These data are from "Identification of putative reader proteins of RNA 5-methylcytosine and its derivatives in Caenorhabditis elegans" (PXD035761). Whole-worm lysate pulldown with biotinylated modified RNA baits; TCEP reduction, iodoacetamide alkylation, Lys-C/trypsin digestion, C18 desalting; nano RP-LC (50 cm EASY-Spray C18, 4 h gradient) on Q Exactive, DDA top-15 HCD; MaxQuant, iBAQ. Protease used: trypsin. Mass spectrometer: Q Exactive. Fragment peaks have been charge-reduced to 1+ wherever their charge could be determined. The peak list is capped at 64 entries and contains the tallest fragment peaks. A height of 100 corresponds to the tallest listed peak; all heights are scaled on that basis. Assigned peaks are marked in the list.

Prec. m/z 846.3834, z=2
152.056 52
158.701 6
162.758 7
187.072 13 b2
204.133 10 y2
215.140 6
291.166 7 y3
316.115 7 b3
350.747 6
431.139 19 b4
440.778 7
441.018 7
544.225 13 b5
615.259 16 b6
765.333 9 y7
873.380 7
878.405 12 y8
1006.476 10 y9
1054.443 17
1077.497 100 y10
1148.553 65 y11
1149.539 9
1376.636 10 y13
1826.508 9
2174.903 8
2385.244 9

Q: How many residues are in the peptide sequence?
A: Peptide length = 16 residues.

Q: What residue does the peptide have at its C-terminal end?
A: K, that is, lysine.

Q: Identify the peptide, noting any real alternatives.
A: DAEDLAAQLDQ[Deamidated]ETSGK
Certainty: very likely, 90%
Alternative assignments: nothing close

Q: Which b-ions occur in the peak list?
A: b2, b3, b4, b5 and b6.

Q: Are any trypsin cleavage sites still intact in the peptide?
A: Missed sites: 0.

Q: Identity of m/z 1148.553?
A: mz=1148.553; ion=y11; description=the last 11 residues (AAQLDQETSGK), charge 1+

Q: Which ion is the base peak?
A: The ion y10 accounts for m/z 1077.497: the last 10 residues (AQLDQETSGK), charge 1+.